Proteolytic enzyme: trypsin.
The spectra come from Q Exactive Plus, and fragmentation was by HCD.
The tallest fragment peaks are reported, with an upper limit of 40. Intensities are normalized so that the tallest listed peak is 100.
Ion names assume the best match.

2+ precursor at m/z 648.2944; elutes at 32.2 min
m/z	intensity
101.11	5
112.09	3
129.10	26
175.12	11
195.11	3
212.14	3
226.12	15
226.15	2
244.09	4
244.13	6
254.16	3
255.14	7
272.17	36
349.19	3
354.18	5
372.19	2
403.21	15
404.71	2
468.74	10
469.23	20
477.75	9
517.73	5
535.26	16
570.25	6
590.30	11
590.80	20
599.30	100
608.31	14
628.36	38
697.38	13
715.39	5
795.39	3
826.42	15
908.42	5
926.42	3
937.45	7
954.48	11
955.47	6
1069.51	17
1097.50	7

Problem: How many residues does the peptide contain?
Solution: Length: 10 residues.

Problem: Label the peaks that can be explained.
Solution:
ion	m/z
y1 +R	175.12
y2 +P	272.17
y3 +M	403.21
y5 +PK	628.36
b2 +KD	244.13
b3 +Q	372.19
y2-H2O	254.16
y2-NH3	255.14
y6-H3PO4	697.38
y6-H3PO4²⁺	349.19
y7-H3PO4	826.42
y8-H3PO4	954.48
y8-H3PO4²⁺	477.75
y8-H2O²⁺	517.73
y9-H3PO4	1069.51
y9-H3PO4²⁺	535.26
b2-H2O	226.12
b3-H2O	354.18
b5-H3PO4	570.25
a1	101.11
p-H3PO4²⁺	599.30
internal-PK	226.15
internal-DQ	244.09
immonium R-NH3	112.09

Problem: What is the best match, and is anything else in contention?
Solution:
1) KDQES(ph)PKMPR [99%]

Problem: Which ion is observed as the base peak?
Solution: The ion at m/z 599.30 is p-H3PO4²⁺, corresponding to the whole peptide after loss of phosphoric acid.

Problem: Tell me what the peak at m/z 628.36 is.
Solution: What appears at m/z 628.36 is y5, namely the last 5 residues (PKMPR), charge 1+.